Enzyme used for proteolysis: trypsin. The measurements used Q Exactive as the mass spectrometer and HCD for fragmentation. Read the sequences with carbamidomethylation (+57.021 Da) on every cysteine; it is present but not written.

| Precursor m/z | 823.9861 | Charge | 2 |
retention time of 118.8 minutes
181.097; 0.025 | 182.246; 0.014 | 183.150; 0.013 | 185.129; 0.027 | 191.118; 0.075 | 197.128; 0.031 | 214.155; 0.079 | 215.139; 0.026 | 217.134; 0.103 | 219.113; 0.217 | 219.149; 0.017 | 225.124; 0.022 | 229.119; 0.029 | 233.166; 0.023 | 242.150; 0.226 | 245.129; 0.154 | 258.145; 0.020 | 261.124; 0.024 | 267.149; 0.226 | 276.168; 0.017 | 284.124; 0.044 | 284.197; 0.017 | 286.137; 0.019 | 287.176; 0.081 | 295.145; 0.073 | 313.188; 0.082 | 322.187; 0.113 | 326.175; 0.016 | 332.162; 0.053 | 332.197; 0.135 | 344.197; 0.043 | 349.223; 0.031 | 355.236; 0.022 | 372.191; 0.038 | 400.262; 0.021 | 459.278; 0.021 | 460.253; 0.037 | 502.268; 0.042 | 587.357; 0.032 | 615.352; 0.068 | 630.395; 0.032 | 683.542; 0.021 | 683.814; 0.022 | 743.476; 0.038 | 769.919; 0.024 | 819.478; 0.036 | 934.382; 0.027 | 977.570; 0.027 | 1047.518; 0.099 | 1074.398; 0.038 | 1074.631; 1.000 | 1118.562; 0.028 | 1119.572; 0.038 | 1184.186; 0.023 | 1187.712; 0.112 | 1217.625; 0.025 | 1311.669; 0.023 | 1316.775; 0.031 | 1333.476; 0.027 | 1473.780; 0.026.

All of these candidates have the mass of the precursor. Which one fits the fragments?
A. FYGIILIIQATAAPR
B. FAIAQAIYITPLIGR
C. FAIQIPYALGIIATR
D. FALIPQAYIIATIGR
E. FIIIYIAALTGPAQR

Option C. Counting the matched b and y ions gives 0 for A, 2 for B, 9 for C, 5 for D and 0 for E.

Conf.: high, 99%
Interpreted peaks:
276.168  y2+
630.395  y6+
743.476  y7+
977.570  y9+
1074.631  y10+
1187.712  y11+
219.113  b2+
332.197  b3+
460.253  b4+
191.118  a2+
185.129  internal-AI
214.155  internal-IQ-CO
242.150  internal-IQ
261.124  internal-PY
284.197  internal-LGI
313.188  internal-AIQ
332.162  internal-PYA
355.236  internal-IQI
502.268  internal-QIPY
615.352  internal-PYALGI